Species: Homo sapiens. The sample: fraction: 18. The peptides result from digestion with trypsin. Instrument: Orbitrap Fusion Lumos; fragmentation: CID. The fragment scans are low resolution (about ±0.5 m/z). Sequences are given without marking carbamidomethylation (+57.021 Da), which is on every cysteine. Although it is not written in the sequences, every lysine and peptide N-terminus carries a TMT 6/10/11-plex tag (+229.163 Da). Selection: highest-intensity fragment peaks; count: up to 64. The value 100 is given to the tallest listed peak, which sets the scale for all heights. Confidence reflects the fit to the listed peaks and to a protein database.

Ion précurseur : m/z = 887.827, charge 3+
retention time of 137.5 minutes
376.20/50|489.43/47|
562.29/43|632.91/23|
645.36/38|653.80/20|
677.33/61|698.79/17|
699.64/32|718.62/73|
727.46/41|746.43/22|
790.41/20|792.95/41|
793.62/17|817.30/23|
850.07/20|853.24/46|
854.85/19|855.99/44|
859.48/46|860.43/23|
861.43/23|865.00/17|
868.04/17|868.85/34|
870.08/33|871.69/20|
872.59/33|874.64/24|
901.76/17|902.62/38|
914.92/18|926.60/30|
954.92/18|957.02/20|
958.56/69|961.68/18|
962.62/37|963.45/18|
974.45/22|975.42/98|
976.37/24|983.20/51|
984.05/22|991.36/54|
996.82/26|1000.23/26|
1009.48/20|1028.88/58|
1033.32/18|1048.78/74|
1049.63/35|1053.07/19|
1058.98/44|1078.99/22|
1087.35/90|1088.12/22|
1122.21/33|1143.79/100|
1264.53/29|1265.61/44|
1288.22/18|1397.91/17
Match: AVGLCENQYPDINVITGVLK (0.90)
Elemental formula: C113[13C]8H199N27[15N]2O35S
Theoretical neutral mass: 2660.4613 Da
Share of listed intensity explained: 28%
Protein match: Rho GTPase-activating protein SYDE2 (SYDE2, Q5VT97)
Protein's organism: Homo sapiens
Measured neutral mass: 2660.459 Da
Ions assigned: y1+ 376.20; y2+ 489.43; b9++ 632.91; y4+ 645.36; y11++ 699.64; y5+ 746.43; y6+ 859.48; y6+ iso1 860.43; b14++ or y14++ 901.76; y7+ 958.56; b16++ 1009.48; b18++ 1087.35; b19++ 1143.79; b9+ 1264.53; y11+ 1397.91